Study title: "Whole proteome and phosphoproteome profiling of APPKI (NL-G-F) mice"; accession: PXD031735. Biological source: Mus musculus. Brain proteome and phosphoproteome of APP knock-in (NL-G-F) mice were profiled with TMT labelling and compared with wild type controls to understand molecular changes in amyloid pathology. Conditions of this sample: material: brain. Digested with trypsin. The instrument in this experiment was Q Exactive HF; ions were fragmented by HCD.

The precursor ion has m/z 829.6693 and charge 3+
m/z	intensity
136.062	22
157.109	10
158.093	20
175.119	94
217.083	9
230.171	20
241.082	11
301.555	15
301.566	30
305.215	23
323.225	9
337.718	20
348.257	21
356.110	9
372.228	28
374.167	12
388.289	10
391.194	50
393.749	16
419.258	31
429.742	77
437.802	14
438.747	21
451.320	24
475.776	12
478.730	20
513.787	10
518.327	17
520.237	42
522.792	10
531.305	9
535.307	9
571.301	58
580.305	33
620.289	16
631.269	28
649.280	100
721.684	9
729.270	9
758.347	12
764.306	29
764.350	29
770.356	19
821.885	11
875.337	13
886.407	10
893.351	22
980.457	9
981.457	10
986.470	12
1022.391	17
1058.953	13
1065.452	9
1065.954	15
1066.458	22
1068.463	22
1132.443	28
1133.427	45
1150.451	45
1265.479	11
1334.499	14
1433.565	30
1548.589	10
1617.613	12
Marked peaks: y1-H2O at 157.109 | y1-NH3 at 158.093 | y1 at 175.119 | internal ES at 217.083 | intact tag at 305.215 | b3²⁺ at 337.718 | b4-H3PO4²⁺ at 372.228 | y3-NH3 at 374.167 | y3 at 391.194 | b1 at 419.258 | b5-H3PO4²⁺ at 429.742 | b5²⁺ at 478.730 | b2 at 518.327 | y4 at 520.237 | b8-H3PO4²⁺ at 620.289 | y5-H2O at 631.269 | y5 at 649.280 | y6 at 764.306 | y7-H2O at 875.337 | y7 at 893.351 | y8 at 1022.391 | y9-H2O at 1132.443 | y9-NH3 at 1133.427 | y9 at 1150.451 | y10 at 1265.479 | y11-H3PO4 at 1334.499 | y12-H3PO4 at 1433.565 | y13-H3PO4 at 1548.589
Leading candidate: (tmtpro)-NVRS(ph)DVS(ph)DQEEDEESER
Assignment confidence: 99%
Modifications: a TMTpro tag on the N-terminus, phosphorylation on S4 and phosphorylation on S7
Molecular formula: C85[13C]7H150N26[15N]2O48P2
Error: +2.1 ppm
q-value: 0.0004
From protein: Pericentriolar material 1 protein (Pcm1, Q9R0L6)
Location: 1763-1779
Observed mass: 2485.986 Da
Order not shown by the fragments: S4-D5, V6-S7, S15-E16